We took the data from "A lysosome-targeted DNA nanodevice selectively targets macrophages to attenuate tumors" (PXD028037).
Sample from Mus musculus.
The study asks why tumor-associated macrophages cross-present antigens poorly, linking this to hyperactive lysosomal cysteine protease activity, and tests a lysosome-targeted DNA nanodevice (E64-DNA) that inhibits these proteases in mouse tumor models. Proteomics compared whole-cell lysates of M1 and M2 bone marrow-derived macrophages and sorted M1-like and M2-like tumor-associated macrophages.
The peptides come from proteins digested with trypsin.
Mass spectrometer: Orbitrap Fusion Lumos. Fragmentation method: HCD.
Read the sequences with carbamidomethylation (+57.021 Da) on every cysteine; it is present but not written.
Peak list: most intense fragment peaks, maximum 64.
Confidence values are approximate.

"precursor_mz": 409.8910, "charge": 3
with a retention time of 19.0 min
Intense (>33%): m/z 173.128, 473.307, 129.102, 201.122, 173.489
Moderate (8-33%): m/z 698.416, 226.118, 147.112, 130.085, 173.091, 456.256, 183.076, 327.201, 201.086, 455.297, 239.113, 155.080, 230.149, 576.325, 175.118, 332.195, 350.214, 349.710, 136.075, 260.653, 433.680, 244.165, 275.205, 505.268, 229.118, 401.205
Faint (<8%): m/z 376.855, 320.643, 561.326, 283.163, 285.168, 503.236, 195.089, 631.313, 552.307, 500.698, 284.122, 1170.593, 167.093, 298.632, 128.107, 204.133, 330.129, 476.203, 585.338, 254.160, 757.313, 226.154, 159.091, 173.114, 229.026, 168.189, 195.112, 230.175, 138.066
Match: TVEAEPQPTKK (prob. 0.99)
Chemical formula: C53H90N14O19
Calculated mass: 1226.6507 Da
Intensity explained: 61%
Backbone bonds with an ion: 6 of 10
Taxon: Mus musculus
Observed mass: 1226.651 Da
Order taken from the database: T1-V2, E3-A4, P6-Q7, P8-T9
Interpreted peaks:
a2 173.128
y4 473.307
y1-H2O 129.102
b2 201.122
y6 698.416
int(PQ) 226.118
y1 147.112
y1-NH3 130.085
int(EA-CO) 173.091
int(EA-H2O) 183.076
int(PTK) 327.201
int(EA) 201.086
y4-H2O 455.297
int(TK) 230.149
y6++ 349.710
y2 275.205
y9-H2O++ 505.268
int(VE) 229.118
b4 401.205
int(EAE) 330.129